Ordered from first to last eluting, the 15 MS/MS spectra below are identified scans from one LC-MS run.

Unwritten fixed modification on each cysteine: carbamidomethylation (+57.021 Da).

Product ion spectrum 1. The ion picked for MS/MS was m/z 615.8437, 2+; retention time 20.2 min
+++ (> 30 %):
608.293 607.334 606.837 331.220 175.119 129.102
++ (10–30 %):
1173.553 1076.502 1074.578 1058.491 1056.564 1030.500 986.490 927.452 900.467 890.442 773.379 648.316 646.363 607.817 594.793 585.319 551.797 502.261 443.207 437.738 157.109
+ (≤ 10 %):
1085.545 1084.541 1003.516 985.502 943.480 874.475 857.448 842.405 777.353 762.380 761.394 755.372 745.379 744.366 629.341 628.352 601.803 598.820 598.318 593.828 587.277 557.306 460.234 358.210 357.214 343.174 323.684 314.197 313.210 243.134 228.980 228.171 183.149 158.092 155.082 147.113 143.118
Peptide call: KVELDTVDRR - 99%
Annotation: 175.12 y1, 331.22 y2, 646.36 y5, 323.68 y5 2+, 761.39 y6, 874.48 y7, 437.74 y7 2+, 1003.52 y8, 502.26 y8 2+, 551.80 y9 2+, 228.17 b2, 357.21 b3, 585.32 b5, 900.47 b8, 1056.56 b9, 157.11 y1-H2O, 158.09 y1-NH3, 313.21 y2-H2O, 314.20 y2-NH3, 628.35 y5-H2O, 629.34 y5-NH3, 744.37 y6-NH3, 857.45 y7-NH3, 985.50 y8-H2O, 986.49 y8-NH3, 606.84 parent-H2O 2+, 607.33 parent-NH3 2+, 243.13 int EL

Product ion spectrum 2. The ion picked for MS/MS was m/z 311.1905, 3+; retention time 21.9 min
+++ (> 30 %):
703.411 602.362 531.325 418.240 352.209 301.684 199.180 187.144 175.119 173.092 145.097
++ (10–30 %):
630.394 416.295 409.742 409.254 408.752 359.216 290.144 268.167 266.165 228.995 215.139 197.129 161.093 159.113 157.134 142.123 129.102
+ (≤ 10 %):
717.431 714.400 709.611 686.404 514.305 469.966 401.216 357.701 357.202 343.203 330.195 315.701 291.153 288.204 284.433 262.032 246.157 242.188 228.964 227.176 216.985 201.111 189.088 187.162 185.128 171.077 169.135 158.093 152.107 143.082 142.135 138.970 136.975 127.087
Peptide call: LTSVDKLR - 99%
Annotation: 175.12 y1, 288.20 y2, 416.30 y3, 531.33 y4, 266.17 y4 2+, 630.39 y5, 315.70 y5 2+, 717.43 y6, 359.22 y6 2+, 409.74 y7 2+, 215.14 b2, 158.09 y1-NH3, 514.31 y4-NH3, 197.13 b2-H2O, 187.14 a2

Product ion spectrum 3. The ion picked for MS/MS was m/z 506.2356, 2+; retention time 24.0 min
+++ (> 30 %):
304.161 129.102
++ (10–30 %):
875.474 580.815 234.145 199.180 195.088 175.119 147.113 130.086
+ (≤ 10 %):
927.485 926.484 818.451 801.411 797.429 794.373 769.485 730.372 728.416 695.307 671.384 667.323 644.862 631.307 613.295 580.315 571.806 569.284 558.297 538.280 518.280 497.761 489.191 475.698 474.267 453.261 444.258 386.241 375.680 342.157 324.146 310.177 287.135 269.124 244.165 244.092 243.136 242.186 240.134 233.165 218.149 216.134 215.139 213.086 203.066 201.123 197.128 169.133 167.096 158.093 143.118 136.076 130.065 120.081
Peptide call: ENTEDLYK - 90%
Annotation: 147.11 y1, 310.18 y2, 538.28 y4, 667.32 y5, 244.09 b2, 129.10 y1-H2O, 130.09 y1-NH3, 136.08 imm(Y)

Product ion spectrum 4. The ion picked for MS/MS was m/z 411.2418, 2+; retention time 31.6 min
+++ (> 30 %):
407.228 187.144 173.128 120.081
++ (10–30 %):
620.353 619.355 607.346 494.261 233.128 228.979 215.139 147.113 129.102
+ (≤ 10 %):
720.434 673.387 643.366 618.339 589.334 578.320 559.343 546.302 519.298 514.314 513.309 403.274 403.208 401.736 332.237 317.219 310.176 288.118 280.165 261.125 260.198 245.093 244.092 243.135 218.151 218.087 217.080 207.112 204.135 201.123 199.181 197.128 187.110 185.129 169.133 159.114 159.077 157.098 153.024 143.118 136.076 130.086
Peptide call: TLLSPYK - 99%
Annotation: 147.11 y1, 310.18 y2, 407.23 y3, 494.26 y4, 607.35 y5, 720.43 y6, 215.14 b2, 129.10 y1-H2O, 130.09 y1-NH3, 589.33 y5-H2O, 197.13 b2-H2O, 187.14 a2, 173.13 int LS-CO, 201.12 int LS, 233.13 int PY-CO, 261.13 int PY, 136.08 imm(Y)

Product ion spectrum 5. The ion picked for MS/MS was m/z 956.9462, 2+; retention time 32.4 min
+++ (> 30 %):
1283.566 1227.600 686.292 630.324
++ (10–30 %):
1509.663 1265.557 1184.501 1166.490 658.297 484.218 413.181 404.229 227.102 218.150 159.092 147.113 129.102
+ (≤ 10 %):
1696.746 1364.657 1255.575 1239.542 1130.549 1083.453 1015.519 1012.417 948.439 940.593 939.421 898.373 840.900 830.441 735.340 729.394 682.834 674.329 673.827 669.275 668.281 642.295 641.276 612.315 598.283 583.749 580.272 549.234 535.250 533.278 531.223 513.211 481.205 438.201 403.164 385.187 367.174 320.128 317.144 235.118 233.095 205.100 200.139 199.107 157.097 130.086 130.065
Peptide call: TMSTQHPDNATVPEWAK - 99%
Annotation: 147.11 y1, 218.15 y2, 404.23 y3, 630.32 y5, 729.39 y6, 830.44 y7, 1015.52 y9, 1130.55 y10, 1227.60 y11, 1364.66 y12, 682.83 y12 2+, 840.90 y15 2+, 233.10 b2, 320.13 b3, 549.23 b5, 686.29 b6, 898.37 b8, 1012.42 b9, 1083.45 b10, 1184.50 b11, 1283.57 b12, 1509.66 b14, 129.10 y1-H2O, 130.09 y1-NH3, 200.14 y2-H2O, 612.32 y5-H2O, 673.83 y12-H2O 2+, 403.16 b4-H2O, 531.22 b5-H2O, 668.28 b6-H2O, 1166.49 b11-H2O, 583.75 b11-H2O 2+, 1265.56 b12-H2O, 205.10 a2, 658.30 a6, 1255.58 a12, 948.44 parent-NH3 2+, 199.11 int PE-CO, 227.10 int PE, 235.12 int HP, 317.14 int STQ, 367.17 int TQH, 413.18 int PEW, 484.22 int PEWA, 598.28 int PDNATV, 159.09 imm(W), 674.33 y12-H2O 2+ iso1

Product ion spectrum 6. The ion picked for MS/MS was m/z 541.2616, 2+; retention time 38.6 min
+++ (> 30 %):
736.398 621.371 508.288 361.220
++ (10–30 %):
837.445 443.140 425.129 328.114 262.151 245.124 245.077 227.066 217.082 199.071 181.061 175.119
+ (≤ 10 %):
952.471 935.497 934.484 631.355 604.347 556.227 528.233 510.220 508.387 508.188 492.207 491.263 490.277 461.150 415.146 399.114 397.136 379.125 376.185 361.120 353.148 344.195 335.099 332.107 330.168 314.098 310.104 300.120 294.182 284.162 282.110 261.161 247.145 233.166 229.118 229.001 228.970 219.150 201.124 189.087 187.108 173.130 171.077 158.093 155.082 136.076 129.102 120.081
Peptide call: EDTDIFVSR - 99%
Annotation: 175.12 y1, 262.15 y2, 361.22 y3, 508.29 y4, 621.37 y5, 736.40 y6, 837.45 y7, 952.47 y8, 245.08 b2, 461.15 b4, 158.09 y1-NH3, 245.12 y2-NH3, 344.20 y3-NH3, 490.28 y4-H2O, 491.26 y4-NH3, 604.35 y5-NH3, 227.07 b2-H2O, 328.11 b3-H2O, 443.14 b4-H2O, 556.23 b5-H2O, 217.08 a2, 187.11 int VS, 201.12 int DI-CO, 219.15 int FV-CO, 229.12 int DI, 233.17 int IF-CO, 247.15 int FV, 261.16 int IF, 314.10 int DTD-H2O, 330.17 int TDI, 332.11 int DTD, 376.19 int DIF, 120.08 imm(F)

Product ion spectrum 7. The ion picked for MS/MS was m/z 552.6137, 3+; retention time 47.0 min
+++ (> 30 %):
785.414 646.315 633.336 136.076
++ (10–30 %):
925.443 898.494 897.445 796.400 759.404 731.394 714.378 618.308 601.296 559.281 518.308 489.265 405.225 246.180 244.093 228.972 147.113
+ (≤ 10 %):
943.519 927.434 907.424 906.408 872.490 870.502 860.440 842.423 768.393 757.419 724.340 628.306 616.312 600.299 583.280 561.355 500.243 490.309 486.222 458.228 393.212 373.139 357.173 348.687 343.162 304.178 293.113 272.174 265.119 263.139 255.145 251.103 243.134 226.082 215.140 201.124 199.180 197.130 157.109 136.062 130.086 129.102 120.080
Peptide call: RFTIDYELENEVK - 99%
Annotation: 147.11 y1, 246.18 y2, 489.27 y4, 618.31 y5, 731.39 y6, 860.44 y7, 304.18 b2, 405.23 b3, 518.31 b4, 633.34 b5, 796.40 b6, 925.44 b7, 129.10 y1-H2O, 130.09 y1-NH3, 600.30 y5-H2O, 842.42 y7-H2O, 616.31 b5-NH3, 907.42 b7-H2O, 897.45 a7, 197.13 int TI-H2O, 215.14 int TI, 226.08 int EN-H2O, 243.13 int EL, 244.09 int EN, 265.12 int YE-CO, 293.11 int YE, 343.16 int NEV, 486.22 int ELEN, 120.08 imm(F), 136.08 imm(Y)

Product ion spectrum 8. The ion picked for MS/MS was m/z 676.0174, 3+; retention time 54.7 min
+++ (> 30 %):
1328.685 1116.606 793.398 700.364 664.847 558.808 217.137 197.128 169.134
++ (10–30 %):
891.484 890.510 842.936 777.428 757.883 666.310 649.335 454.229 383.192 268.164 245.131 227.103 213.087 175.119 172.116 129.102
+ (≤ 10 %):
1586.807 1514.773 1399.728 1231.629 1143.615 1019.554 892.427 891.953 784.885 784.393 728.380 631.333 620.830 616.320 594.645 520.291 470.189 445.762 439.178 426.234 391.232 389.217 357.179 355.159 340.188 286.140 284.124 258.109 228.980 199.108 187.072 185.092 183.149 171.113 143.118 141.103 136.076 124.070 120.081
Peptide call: MIPVADAPDPELKETLMR - 99%
Annotation: 175.12 y1, 520.29 y4, 649.34 y5, 777.43 y6, 389.22 y6 2+, 890.51 y7, 445.76 y7 2+, 1019.55 y8, 1116.61 y9, 558.81 y9 2+, 1231.63 y10, 616.32 y10 2+, 1328.69 y11, 664.85 y11 2+, 1399.73 y12, 700.36 y12 2+, 757.88 y13 2+, 793.40 y14 2+, 842.94 y15 2+, 594.65 y16 3+, 245.13 b2, 784.39 y14-H2O 2+, 784.89 y14-NH3 2+, 892.43 b9-H2O, 217.14 a2, 143.12 int VA-CO, 169.13 int PV-CO, 171.11 int VA, 185.09 int PD-CO, 187.07 int AD, 197.13 int PV, 199.11 int PE-CO, 213.09 int PD, 227.10 int PE, 258.11 int ADA, 268.16 int PVA, 284.12 int DAP, 286.14 int VAD, 340.19 int PEL, 355.16 int ADAP, 357.18 int VADA, 383.19 int PVAD, 454.23 int PVADA

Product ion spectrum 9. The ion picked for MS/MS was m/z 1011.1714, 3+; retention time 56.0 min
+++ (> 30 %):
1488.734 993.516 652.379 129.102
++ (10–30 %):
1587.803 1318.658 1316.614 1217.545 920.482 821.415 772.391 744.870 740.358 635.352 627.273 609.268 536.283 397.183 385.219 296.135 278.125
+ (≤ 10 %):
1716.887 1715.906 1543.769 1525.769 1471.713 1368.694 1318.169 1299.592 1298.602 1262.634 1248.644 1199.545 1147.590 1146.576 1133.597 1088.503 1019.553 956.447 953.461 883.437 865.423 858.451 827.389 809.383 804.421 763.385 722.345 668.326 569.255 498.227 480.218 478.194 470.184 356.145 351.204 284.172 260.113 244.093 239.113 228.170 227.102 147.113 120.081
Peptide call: ASHTTEISFNEVKVPEENVVGEVGQGFK - 99%
Annotation: 147.11 y1, 351.20 y3, 536.28 y5, 635.35 y6, 821.42 y8, 920.48 y9, 1019.55 y10, 1133.60 y11, 1262.63 y12, 1488.73 y14, 744.87 y14 2+, 1587.80 y15, 1715.91 y16, 858.45 y16 2+, 1146.58 y21 2+, 1318.17 y24 2+, 1368.69 y25 2+, 296.14 b3, 397.18 b4, 498.23 b5, 627.27 b6, 740.36 b7, 827.39 b8, 1088.50 b10, 1217.55 b11, 1316.61 b12, 1543.77 b14, 772.39 b14 2+, 129.10 y1-H2O, 1471.71 y14-NH3, 278.13 b3-H2O, 480.22 b5-H2O, 722.35 b7-H2O, 809.38 b8-H2O, 956.45 b9-H2O, 1298.60 b12-H2O, 1299.59 b12-NH3, 1525.77 b14-H2O, 763.39 b14-H2O 2+, 227.10 int PE, 228.17 int VK, 239.11 int HT, 244.09 int NE, 356.15 int PEE, 478.19 int SFNE, 569.26 int PEENV, 668.33 int PEENVV, 120.08 imm(F)

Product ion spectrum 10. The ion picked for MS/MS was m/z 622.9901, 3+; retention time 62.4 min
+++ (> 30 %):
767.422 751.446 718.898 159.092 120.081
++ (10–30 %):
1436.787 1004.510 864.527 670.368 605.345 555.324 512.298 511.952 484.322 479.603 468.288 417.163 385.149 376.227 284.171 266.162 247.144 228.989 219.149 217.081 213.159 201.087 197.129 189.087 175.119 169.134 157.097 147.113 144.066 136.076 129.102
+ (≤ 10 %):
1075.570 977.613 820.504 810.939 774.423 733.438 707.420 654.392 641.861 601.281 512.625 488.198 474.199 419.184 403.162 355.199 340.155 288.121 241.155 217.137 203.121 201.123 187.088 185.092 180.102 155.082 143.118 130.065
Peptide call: DTWASEAEIIPVSALHK - 99%
Annotation: 147.11 y1, 284.17 y2, 468.29 y4, 555.32 y5, 654.39 y6, 751.45 y7, 376.23 y7 2+, 864.53 y8, 977.61 y9, 217.08 b2, 403.16 b3, 474.20 b4, 129.10 y1-H2O, 266.16 y2-H2O, 733.44 y7-H2O, 385.15 b3-H2O, 189.09 a2, 288.12 int ASE, 355.20 int PVSA, 417.16 int SEAE, 159.09 imm(W)

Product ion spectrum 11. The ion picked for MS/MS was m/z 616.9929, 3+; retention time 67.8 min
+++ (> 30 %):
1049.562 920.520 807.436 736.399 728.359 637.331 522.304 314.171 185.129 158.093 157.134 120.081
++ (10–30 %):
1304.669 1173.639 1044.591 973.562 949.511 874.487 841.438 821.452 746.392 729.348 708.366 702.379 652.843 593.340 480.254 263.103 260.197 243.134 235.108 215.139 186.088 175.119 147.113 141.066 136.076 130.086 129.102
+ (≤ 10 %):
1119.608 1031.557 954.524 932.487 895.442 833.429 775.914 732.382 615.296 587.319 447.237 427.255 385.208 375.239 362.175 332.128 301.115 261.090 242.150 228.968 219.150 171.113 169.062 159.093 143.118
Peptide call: IRDIDDLIYWVYHK - 90%
Annotation: 147.11 y1, 447.24 y3, 732.38 y5, 895.44 y6, 728.36 b6, 841.44 b7, 954.52 b8, 129.10 y1-H2O, 130.09 y1-NH3, 136.08 imm(Y), 159.09 imm(W)
Probable second peptide in the scan: ALELAVDFSLR [z=2] - 175.12 y1, 185.13 b2, 314.17 b3, 427.26 b4, 522.30 y4, 637.33 y5, 736.40 y6, 807.44 y7, 920.52 y8, 1049.56 y9

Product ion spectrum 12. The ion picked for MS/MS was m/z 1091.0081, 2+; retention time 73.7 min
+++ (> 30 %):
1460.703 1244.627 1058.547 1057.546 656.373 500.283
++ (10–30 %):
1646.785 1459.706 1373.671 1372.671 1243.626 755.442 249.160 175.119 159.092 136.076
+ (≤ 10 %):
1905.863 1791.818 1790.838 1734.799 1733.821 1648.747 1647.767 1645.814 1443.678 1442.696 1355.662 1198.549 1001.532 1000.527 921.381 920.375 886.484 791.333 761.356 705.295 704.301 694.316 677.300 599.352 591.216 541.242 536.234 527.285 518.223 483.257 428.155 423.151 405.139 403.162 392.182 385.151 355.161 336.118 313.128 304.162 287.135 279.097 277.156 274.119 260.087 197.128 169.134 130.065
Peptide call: LYDGSWSEWGNMVGVPVER - 99%
Annotation: 175.12 y1, 304.16 y2, 500.28 y4, 599.35 y5, 656.37 y6, 755.44 y7, 886.48 y8, 1000.53 y9, 1057.55 y10, 1243.63 y11, 1372.67 y12, 1459.71 y13, 277.16 b2, 392.18 b3, 536.23 b5, 287.14 y2-NH3, 483.26 y4-NH3, 518.22 b5-H2O, 704.30 b6-H2O, 791.33 b7-H2O, 920.38 b8-H2O, 249.16 a2, 169.13 int VP-CO, 197.13 int VP, 260.09 int DGS, 274.12 int SW, 279.10 int YD, 336.12 int YDG, 385.15 int WSE-H2O, 403.16 int WSE, 423.15 int YDGS, 136.08 imm(Y), 159.09 imm(W), 921.38 b8-H2O iso1, 1001.53 y9 iso1, 1058.55 y10 iso1

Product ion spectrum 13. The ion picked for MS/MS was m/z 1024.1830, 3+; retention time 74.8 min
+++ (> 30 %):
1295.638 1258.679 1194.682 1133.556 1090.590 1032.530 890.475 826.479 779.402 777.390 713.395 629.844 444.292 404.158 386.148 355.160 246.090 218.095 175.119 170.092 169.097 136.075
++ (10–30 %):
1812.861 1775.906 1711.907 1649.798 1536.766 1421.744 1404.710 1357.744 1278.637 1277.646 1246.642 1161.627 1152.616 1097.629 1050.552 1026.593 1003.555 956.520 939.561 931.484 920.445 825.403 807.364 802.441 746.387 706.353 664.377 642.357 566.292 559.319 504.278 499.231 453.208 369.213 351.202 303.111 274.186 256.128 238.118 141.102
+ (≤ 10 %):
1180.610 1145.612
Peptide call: NMGTIGGVISHLDPAADYPASLIAM(ox)DAVVR - 99%
Annotation: 175.12 y1, 274.19 y2, 444.29 y4, 559.32 y5, 706.35 y6, 777.39 y7, 890.48 y8, 1003.56 y9, 1090.59 y10, 1161.63 y11, 1258.68 y12, 629.84 y12 2+, 1421.74 y13, 1536.77 y14, 1775.91 y17, 1277.65 y25 2+, 246.09 b2, 303.11 b3, 404.16 b4, 1180.61 b12, 1295.64 b13, 1649.80 b17, 825.40 b17 2+, 1812.86 b18, 642.36 y6-CH4SO, 713.40 y7-CH4SO, 826.48 y8-CH4SO, 939.56 y9-CH4SO, 1026.59 y10-CH4SO, 1097.63 y11-CH4SO, 1194.68 y12-CH4SO, 1357.74 y13-CH4SO, 1404.71 y13-NH3, 1711.91 y17-CH4SO, 386.15 b4-H2O, 499.23 b5-H2O, 218.10 a2, 1152.62 a12, 141.10 int PA-CO, 169.10 int PA, 238.12 int PAS-H2O, 256.13 int PAS, 355.16 int DPAA, 369.21 int PASL, 453.21 int SHLD, 136.08 imm(Y)
Probable second peptide in the scan: KGSITQMPILTMPNDDITHPIPDLTGYITEGQITLDR [z=4] - 504.28 y4, 746.39 b7, 802.44 y7, 931.48 y8, 956.52 b9, 1032.53 y9, 1145.61 y10

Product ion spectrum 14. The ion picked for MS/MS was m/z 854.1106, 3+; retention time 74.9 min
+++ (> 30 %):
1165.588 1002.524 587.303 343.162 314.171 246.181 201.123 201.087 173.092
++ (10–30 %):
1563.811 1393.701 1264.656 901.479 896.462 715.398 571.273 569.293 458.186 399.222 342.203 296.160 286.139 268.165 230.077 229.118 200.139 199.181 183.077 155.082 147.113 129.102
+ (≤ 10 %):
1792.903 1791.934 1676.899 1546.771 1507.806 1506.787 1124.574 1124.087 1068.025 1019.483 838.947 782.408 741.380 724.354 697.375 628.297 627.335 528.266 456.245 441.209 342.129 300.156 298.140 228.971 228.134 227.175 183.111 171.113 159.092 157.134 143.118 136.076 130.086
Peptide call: EAILDNIDLGLEVYTWKPEDVK - 99%
Annotation: 147.11 y1, 246.18 y2, 587.30 y5, 715.40 y6, 901.48 y7, 1002.52 y8, 1165.59 y9, 1264.66 y10, 1393.70 y11, 1506.79 y12, 1563.81 y13, 782.41 y13 2+, 1676.90 y14, 838.95 y14 2+, 896.46 y15 2+, 1124.09 y19 2+, 201.09 b2, 314.17 b3, 129.10 y1-H2O, 130.09 y1-NH3, 569.29 y5-H2O, 1546.77 y13-NH3, 183.08 b2-H2O, 296.16 b3-H2O, 173.09 a2, 143.12 int LG-CO, 171.11 int LG, 199.18 int IL-CO, 200.14 int NI-CO, 201.12 int LD-CO, 227.18 int IL, 228.13 int NI, 229.12 int LD, 230.08 int DN, 286.14 int DLG, 300.16 int GLE, 342.13 int PED, 342.20 int ILD, 343.16 int LDN, 399.22 int IDLG, 456.25 int ILDN, 458.19 int DNID, 136.08 imm(Y), 159.09 imm(W)

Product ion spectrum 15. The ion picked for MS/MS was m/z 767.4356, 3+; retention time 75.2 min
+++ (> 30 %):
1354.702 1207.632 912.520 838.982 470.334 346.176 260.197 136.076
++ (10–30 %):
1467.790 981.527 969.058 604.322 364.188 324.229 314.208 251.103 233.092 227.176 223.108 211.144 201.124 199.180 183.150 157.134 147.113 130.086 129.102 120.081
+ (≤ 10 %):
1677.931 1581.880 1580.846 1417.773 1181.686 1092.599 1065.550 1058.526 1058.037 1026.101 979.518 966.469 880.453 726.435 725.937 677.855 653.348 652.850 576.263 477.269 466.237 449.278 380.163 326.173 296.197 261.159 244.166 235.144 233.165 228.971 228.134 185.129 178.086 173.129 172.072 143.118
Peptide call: YSLLFPELRPASEVLDPLIK - 90%
Annotation: 147.11 y1, 260.20 y2, 470.33 y4, 1181.69 y11, 725.94 y13 2+, 838.98 y15 2+, 912.52 y16 2+, 969.06 y17 2+, 251.10 b2, 364.19 b3, 477.27 b4, 129.10 y1-H2O, 130.09 y1-NH3, 233.09 b2-H2O, 346.18 b3-H2O, 223.11 a2, 449.28 a4, 173.13 int SL-CO, 183.15 int PL-CO, 199.18 int LL-CO, 201.12 int SL, 211.14 int PL, 227.18 int LL, 233.17 int LF-CO, 261.16 int LF, 296.20 int SLL-H2O, 314.21 int SLL, 324.23 int PLI, 326.17 int LDP, 120.08 imm(F), 136.08 imm(Y), 726.44 y13 2+ iso1

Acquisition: Conditions of this sample: organism: Metallosphaera javensis; material: whole cells; treatment: none (host monoculture). Proteolysis was carried out with trypsin. Fragmentation by HCD; spectra measured on Orbitrap Exploris 480.